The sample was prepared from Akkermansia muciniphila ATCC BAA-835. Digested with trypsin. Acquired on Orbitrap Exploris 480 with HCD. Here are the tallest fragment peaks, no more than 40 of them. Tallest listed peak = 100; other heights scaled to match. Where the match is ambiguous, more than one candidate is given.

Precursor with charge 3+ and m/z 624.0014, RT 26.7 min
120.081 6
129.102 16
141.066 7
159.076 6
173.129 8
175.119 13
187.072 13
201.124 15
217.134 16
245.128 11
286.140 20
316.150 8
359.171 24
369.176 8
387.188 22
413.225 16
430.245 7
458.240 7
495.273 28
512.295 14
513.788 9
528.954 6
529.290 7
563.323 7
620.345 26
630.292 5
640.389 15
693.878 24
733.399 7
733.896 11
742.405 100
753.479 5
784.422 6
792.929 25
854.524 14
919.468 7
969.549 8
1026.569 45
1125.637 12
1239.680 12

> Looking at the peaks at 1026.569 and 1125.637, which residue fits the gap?
Taking the difference yields 99.068, in agreement with valine (V), residue mass 99.068.

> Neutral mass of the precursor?
Applying (m/z − 1.00728) × 3 yields 1868.982 Da.

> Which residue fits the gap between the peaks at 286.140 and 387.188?
The gap comes to 101.048. The residue that fits is threonine (T), residue mass 101.048.

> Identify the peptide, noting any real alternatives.
ADVTPFNVGDTIKVHTR
P(correct): 99%

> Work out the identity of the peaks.
120.081 (immonium F), 159.076 (a(2)), 173.129 (internal VT-CO), 175.119 (y(1)), 187.072 (b(2)), 201.124 (internal VT), 217.134 (internal PF-CO), 245.128 (internal PF), 286.140 (b(3)), 316.150 (internal DVT), 359.171 (internal PFN), 369.176 (b(4)-H2O), 387.188 (b(4)), 413.225 (y(3)), 458.240 (internal PFNV), 495.273 (y(4)-NH3), 512.295 (y(4)), 513.788 (y(9) 2+), 528.954 (y(14) 3+), 529.290 (y(14) 3+ isotope), 563.323 (y(10) 2+), 620.345 (y(11) 2+), 630.292 (internal PFNVGD), 640.389 (y(5)), 693.878 (y(12) 2+), 733.399 (y(13)-H2O 2+), 733.896 (y(13)-NH3 2+), 742.405 (y(13) 2+), 753.479 (y(6)), 784.422 (y(14)-NH3 2+), 792.929 (y(14) 2+), 854.524 (y(7)), 969.549 (y(8)), 1026.569 (y(9)), 1125.637 (y(10)), 1239.680 (y(11))